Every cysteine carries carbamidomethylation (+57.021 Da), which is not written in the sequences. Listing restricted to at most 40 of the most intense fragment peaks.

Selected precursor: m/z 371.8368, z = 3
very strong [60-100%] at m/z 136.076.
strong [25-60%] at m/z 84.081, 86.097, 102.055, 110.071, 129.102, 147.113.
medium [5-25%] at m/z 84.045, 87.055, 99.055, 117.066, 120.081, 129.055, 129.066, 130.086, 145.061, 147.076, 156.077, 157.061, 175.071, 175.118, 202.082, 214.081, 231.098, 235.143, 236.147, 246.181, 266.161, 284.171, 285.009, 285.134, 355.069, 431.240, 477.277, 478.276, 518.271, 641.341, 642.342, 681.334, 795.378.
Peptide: SSGSNYSFHK
Posterior probability: 99%
Other candidates: none found
Chemical formula: C48H68N14O17
Error: -0.1 ppm
Explained intensity: 68%
Bonds covered: 7 of 9
Protein: DBNL (MEDL_67704, A0A8S3VMV7)
Position in protein: 168-177
Order taken from the database: G3-S4
Annotated peaks: 147.113 = y1, 284.171 = y2, 431.240 = y3, 518.271 = y4, 681.334 = y5, 795.378 = y6, 175.071 = b2, 129.102 = y1-H2O, 130.086 = y1-NH3, 266.161 = y2-H2O, 157.061 = b2-H2O, 214.081 = b3-H2O, 147.076 = a2, 117.066 = int(SG-CO), 145.061 = int(SG), 202.082 = int(SN), 285.134 = int(FH), 84.081 = imm K-NH3, 87.055 = imm N, 110.071 = imm H, 120.081 = imm F, 136.076 = imm Y

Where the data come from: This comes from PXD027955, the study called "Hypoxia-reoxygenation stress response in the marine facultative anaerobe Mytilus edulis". The biological material was derived from Mytilus edulis. Cleavage enzyme: trypsin. Instrument: Q Exactive.